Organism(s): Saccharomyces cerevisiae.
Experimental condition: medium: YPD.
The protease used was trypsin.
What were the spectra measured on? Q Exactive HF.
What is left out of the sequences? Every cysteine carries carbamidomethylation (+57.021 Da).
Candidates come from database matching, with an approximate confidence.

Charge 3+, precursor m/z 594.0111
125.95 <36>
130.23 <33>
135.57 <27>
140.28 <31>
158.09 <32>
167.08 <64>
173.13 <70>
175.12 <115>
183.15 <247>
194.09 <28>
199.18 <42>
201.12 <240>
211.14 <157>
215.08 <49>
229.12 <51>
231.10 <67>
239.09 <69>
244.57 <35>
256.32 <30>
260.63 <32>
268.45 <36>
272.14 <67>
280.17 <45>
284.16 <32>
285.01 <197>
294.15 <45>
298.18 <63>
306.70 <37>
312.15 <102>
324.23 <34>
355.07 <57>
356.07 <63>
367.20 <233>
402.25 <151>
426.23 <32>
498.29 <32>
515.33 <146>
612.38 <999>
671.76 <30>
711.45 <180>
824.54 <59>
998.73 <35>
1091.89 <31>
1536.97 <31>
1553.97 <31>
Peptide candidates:
* EVTEPSLSLLVPILNR (prob. 90%)
Theoretical neutral mass: 1779.0142 Da; Precursor mass error: -1.5 ppm; Intensity explained: 67%; Cleavages seen: 7 of 15; From protein: [NU+] prion formation protein 1 (NEW1, Q08972)
Fragment annotation:
158.09,y1-NH3
175.12,y1
183.15,internal-PI-CO
201.12,a2
211.14,internal-PI
229.12,b2
231.10,internal-TE
272.14,y2-NH3
280.17,internal-PSL-H2O
298.18,internal-PSL
306.70,y5^2
312.15,b3-H2O
324.23,internal-PIL
402.25,y3
498.29,internal-PSLSL
515.33,y4
612.38,y5
711.45,y6
824.54,y7